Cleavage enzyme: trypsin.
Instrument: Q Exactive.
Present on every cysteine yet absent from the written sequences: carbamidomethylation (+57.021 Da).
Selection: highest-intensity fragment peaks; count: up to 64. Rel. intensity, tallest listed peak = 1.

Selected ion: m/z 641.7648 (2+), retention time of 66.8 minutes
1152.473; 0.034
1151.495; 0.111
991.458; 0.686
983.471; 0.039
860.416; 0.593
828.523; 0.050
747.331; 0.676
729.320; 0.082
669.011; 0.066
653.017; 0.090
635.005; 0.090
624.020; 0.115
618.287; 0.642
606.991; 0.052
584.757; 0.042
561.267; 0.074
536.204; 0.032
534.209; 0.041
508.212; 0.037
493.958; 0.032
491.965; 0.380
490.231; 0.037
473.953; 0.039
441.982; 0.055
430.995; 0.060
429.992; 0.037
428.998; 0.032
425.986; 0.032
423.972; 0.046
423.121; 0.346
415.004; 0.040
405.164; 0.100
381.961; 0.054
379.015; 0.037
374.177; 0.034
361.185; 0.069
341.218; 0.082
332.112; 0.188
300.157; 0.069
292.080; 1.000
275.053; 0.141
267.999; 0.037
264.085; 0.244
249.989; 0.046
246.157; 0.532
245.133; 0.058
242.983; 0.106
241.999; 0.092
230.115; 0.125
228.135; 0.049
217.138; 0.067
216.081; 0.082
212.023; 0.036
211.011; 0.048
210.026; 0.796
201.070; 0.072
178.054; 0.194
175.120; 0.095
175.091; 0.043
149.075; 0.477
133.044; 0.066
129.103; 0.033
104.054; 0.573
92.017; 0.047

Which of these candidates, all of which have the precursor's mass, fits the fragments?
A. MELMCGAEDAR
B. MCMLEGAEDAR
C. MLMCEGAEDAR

B, MCMLEGAEDAR.

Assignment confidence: 99%
What each peak is: immonium M = 104.054 | immonium C(cam) = 133.044 | y1 = 175.120 | internal ML-CO = 217.138 | internal ML = 245.133 | y2 = 246.157 | a2 = 264.085 | b2 = 292.080 | internal LEG = 300.157 | y3 = 361.185 | internal MLE = 374.177 | internal CML = 405.164 | b3 = 423.121 | y4 = 490.231 | a4 = 508.212 | internal CMLE = 534.209 | b4 = 536.204 | y5 = 561.267 | y6 = 618.287 | y7-H2O = 729.320 | y7 = 747.331 | y8 = 860.416 | y9 = 991.458 | y10 = 1151.495